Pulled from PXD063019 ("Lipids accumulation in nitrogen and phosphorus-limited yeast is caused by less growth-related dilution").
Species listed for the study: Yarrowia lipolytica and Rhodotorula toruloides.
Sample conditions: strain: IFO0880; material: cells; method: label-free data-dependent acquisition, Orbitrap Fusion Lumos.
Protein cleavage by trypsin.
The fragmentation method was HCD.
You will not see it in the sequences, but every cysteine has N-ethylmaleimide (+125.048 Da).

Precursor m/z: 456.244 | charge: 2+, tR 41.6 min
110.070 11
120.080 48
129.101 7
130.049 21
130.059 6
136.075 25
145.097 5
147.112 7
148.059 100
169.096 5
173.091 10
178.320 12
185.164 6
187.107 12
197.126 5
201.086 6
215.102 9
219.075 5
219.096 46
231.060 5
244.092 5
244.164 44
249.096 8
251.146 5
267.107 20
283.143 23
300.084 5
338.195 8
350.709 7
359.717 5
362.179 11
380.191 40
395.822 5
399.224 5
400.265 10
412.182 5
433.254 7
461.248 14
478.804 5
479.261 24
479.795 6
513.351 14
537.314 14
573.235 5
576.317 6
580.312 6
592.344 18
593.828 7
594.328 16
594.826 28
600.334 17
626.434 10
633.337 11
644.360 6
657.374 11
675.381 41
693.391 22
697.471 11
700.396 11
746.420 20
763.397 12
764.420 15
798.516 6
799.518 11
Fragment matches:
mz,ion
110.070,immonium H
130.049,y(1)-H2O
145.097,internal TA-CO
148.059,y(1)
173.091,internal TA
201.086,y(2)-H2O
219.096,y(2)
249.096,b(2)-H2O
267.107,b(2)
338.195,b(6)-H2O^2
362.179,b(3)-H2O
380.191,b(3)
461.248,b(4)-H2O
479.261,b(4)
592.344,b(5)
675.381,b(6)-H2O
693.391,b(6)
746.420,b(7)-H2O
764.420,b(7)
Top candidate: EHLVLTAE
Probability correct: 0.99
Modified residues: none
Elemental formula: C40H66N10O14
Monoisotopic mass: 910.4760 Da
Matched intensity: 47%
Cleavages seen: 6 of 7
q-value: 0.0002
Neutral mass: 910.473 Da
Cleavage: one end was not made by the enzyme
Residues the ladder does not order: E1-H2